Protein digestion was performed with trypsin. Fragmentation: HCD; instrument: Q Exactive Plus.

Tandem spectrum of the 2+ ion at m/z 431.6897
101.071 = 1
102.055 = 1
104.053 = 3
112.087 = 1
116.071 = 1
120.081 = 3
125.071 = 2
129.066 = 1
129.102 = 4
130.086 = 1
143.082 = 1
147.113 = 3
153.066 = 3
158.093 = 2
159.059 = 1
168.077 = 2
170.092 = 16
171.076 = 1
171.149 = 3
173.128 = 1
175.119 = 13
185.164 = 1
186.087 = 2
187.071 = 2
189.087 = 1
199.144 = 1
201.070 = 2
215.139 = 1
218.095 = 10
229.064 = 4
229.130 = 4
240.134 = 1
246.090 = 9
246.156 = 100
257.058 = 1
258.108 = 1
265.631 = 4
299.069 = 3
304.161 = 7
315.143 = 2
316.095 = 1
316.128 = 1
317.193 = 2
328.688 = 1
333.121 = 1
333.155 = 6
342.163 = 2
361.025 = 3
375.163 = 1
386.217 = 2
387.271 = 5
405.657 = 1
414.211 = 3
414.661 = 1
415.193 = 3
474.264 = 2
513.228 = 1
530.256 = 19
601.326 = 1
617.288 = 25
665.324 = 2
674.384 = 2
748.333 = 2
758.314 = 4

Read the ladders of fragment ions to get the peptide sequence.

The precursor appears at m/z 431.6897 with charge 2+; its neutral mass is 861.365 Da.

y series, reading in from the C-terminus, initial value water plus a proton (19.018):
y1 175.119: +156.101 = R
y2 304.161: +129.042 = E
y4 530.256: +226.095 = a gap (could be E + P, in either order)
y5 617.288: +87.032 = S
y6 748.333: +131.045 = M
The last y ion falls 114.04 short of MH+, which corresponds to N

The b ladder begins at 1.007 (a proton) and is read from the N-terminus:
b2 246.090: +245.083 = a gap (could be M + N, in either order)
b3 333.121: +87.031 = S

Sequence with mass gaps: NMS[226.095 Da]ER.

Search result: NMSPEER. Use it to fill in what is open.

Gap 226.095 -> PE (226.095)
The peptide's calculated mass is 861.365 Da.

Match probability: 0.98
Fragment ions:
617.29	y5
530.26	y4
175.12	y1
218.10	a2
246.09	b2
304.16	y2
265.63	y4++
229.06	b2-NH3
415.19	y3-H2O
104.05	imm(M)
158.09	y1-NH3
748.33	y6
333.12	b3
112.09	imm(R-NH3)
513.23	y4-NH3
102.06	imm(E)
316.10	b3-NH3